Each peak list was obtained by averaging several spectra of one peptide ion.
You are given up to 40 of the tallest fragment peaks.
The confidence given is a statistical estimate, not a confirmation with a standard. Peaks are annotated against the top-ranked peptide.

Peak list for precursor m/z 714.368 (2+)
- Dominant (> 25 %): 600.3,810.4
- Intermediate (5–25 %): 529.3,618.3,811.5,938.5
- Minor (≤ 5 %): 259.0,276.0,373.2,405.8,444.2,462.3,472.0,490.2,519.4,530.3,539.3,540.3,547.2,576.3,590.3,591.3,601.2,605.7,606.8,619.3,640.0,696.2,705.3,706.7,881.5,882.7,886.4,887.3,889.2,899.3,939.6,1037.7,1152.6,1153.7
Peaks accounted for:
529.3  y5
810.4  y8 +PPS
405.8  y8++
938.5  y10 +GA
576.3  y13++ +GGV
490.2  b5
618.3  b7 +GA
899.3  b10 +PPS
1152.6  b13 +PGV
600.3  b7-H2O
590.3  a7
705.3  precursor-H2O++
530.3  y5 iso1
601.2  b7-H2O iso1
619.3  b7 iso1
811.5  y8 iso1
939.6  y10 iso1
1153.7  b13 iso1
Candidates, best first: {"EFGGVGAPPSPGVTR": "99%"}
Modified residues: none
Explained intensity: 87%
Source protein: Synaptojanin-1 (Synj1, Q62910)
Location: 1138-1152
Species: Rattus norvegicus
Order not fixed by the main ion series: E1-F2, G3-V5, G6-A7, P8-S10, P11-V13, T14-R15

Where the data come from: Sample: Rattus norvegicus. Fragmented using CID. Fragment tolerance: 0.5 m/z.